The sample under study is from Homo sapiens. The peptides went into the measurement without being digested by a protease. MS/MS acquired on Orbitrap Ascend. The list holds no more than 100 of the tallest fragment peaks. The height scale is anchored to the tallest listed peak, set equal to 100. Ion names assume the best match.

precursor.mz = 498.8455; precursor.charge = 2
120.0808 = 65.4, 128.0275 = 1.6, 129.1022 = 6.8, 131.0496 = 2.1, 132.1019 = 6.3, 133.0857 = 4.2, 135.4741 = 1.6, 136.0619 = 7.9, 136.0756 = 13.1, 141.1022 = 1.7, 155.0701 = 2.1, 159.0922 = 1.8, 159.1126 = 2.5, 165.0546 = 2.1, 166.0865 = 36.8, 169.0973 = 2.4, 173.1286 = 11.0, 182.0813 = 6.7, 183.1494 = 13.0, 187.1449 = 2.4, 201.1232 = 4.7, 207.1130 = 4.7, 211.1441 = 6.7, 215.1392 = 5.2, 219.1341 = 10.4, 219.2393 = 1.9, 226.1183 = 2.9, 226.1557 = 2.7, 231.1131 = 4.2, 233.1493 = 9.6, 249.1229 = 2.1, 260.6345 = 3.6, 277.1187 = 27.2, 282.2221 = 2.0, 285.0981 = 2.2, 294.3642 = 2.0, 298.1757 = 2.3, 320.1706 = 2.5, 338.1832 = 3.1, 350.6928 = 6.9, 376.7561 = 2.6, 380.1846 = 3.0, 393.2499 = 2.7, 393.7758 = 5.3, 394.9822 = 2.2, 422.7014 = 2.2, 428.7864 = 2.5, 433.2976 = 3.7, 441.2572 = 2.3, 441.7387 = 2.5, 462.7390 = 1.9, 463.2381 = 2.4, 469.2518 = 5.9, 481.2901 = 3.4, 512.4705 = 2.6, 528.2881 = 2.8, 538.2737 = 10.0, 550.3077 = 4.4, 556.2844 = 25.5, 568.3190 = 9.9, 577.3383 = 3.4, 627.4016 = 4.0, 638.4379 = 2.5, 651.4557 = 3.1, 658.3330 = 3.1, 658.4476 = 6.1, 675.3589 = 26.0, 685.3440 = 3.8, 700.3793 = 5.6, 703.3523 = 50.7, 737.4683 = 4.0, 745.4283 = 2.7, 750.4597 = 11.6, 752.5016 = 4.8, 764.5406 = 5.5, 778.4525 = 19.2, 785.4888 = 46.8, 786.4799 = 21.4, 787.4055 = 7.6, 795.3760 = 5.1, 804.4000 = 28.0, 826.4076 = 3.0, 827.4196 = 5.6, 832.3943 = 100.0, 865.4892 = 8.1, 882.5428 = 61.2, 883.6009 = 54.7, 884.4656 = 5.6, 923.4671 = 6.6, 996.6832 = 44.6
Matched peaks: 132.1019 = y1+ | 233.1493 = y2+ | 658.4476 = y6+ | 393.7758 = y7++ | 883.6009 = y8+ | 211.1441 = b2+ | 651.4557 = b6+ | 764.5406 = b7+ | 433.2976 = b8++ | 215.1392 = y2-H2O+ | 393.2499 = b4-NH3+ | 183.1494 = a2+ | 996.6832 = parent+
Top candidate: LPKAKLITL (90%)
Precursor mass error: +2.1 ppm
Cleavages seen: 6 of 8
Protein: Transcription factor RFX3 (RFX3, P48380)
Protein's organism: Homo sapiens
Order not shown by the fragments: A4-L6